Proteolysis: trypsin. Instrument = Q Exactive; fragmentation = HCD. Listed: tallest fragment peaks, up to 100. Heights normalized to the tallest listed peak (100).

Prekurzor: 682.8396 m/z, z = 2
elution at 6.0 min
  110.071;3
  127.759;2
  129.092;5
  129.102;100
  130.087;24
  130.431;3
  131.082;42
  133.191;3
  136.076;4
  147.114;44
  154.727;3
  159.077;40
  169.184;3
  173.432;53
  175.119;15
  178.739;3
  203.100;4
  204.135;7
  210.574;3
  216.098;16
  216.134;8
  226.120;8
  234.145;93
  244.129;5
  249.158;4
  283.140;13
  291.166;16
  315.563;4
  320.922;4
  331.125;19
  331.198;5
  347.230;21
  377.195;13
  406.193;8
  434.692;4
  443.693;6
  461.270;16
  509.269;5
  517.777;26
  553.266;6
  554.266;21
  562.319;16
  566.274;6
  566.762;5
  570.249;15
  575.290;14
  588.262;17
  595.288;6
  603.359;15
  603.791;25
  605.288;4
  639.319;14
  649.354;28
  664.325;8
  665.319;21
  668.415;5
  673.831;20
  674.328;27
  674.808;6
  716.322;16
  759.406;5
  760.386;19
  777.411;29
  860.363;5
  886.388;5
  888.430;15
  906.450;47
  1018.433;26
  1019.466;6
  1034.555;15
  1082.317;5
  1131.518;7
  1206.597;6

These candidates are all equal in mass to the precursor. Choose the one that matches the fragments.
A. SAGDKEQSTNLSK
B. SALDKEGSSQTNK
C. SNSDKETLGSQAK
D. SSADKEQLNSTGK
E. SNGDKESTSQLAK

Choose A, SAGDKEQSTNLSK. The matched b and y ions number 21 for A, 6 for B, 3 for C, 3 for D and 2 for E.

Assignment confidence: very high
Ions assigned:
y1-H2O 129.102
y1-NH3 130.087
a2 131.082
y1 147.114
b2 159.077
b3 216.098
y2-H2O 216.134
y2 234.145
internal-DK 244.129
b4 331.125
y3 347.230
b9-H2O++ 443.693
y4 461.270
y9-NH3++ 509.269
y9++ 517.777
y5 562.319
b11++ 566.274
b6-H2O 570.249
y10++ 575.290
b6 588.262
y11-NH3++ 595.288
y12++ 639.319
y6 649.354
prec-H2O++ 673.831
prec-NH3++ 674.328
b7 716.322
y7-H2O 759.406
y7-NH3 760.386
y7 777.411
b9-H2O 886.388
y8-H2O 888.430
y8 906.450
b10 1018.433
y9 1034.555
b11 1131.518
y11 1206.597